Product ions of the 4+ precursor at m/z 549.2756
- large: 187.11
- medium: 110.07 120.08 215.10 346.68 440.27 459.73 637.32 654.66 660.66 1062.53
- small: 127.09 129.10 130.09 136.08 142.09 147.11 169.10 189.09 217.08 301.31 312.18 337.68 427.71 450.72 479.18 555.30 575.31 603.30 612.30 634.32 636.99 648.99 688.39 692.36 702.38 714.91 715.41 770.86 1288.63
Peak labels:
147.11  y1
440.27  y3
555.30  y4
692.36  y5
346.68  y5++
459.73  y7++
603.30  y14+++
636.99  y15+++
660.66  y16+++
215.10  b2
129.10  y1-H2O
130.09  y1-NH3
337.68  y5-H2O++
450.72  y7-H2O++
187.11  a2
189.09  int SE-CO
217.08  int SE
110.07  imm(H)
120.08  imm(F)
637.32  y15+++ isotope
Ranked matches:
#1 DVATFLRWASEPEHDHRK - very likely, 90%
Matched intensity: 70%
Cleavages seen: 8 of 17
Protein: Cytochrome c1, heme protein, mitochondrial (Cyc1, Q9D0M3)
Organism: Mus musculus
Observed mass: 2193.073 Da
Order not fixed by the main ion series: D1-V2, F5-E11, P12-E13, H16-R17

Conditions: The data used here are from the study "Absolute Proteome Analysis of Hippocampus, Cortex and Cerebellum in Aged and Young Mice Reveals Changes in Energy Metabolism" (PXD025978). This sample is of Mus musculus origin. Conditions of this sample: strain: C57BL/10J; extract: SDS lysate, MED FASP LysC and trypsin digest. Proteins were digested with trypsin. Measured on Q Exactive HF (HCD).